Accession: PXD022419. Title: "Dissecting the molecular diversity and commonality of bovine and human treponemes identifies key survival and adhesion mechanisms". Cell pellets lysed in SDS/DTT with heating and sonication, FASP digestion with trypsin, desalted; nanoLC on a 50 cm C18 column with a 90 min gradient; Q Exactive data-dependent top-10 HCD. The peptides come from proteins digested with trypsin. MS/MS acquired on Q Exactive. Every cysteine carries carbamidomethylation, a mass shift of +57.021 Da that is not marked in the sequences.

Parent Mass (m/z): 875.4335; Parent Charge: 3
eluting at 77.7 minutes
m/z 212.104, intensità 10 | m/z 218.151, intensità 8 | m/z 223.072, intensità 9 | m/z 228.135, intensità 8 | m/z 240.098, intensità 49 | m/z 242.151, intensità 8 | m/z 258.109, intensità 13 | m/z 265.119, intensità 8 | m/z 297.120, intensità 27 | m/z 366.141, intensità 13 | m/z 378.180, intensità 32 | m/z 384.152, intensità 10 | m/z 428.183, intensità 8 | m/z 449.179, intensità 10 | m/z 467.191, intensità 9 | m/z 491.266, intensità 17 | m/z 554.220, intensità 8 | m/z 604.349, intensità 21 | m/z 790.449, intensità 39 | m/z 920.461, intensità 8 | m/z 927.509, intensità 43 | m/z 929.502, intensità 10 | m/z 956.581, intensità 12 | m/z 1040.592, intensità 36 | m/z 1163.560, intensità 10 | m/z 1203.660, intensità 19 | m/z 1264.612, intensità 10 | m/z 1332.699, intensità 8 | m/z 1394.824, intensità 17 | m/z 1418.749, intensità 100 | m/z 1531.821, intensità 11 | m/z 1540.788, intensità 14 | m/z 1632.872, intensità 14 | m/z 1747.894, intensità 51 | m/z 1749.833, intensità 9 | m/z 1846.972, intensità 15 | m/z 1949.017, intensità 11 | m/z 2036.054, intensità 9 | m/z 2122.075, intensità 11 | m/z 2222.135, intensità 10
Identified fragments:
ion	m/z
y2	218.151
b2-H2O	240.098
b2	258.109
b3-H2O	297.120
y3	378.180
b4-H2O	384.152
y4	491.266
y5	604.349
y7	790.449
y8	927.509
y9	1040.592
y10	1203.660
y12	1418.749
y13	1531.821
y14	1632.872
y15	1747.894
y16	1846.972
y19	2122.075
Shortlist:
1. EQGSTSSTVDTISQYLHSVLLCAK 0.99
PTMs: only the fixed ones
Molecular formula: C111H182N30O41S
Calculated mass: 2623.2799 Da
Mass error: -0.5 ppm
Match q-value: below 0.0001
Order taken from the database: E1-Q2, G3-T5, S6-T8, S13-Q14, S18-V19, A23-K24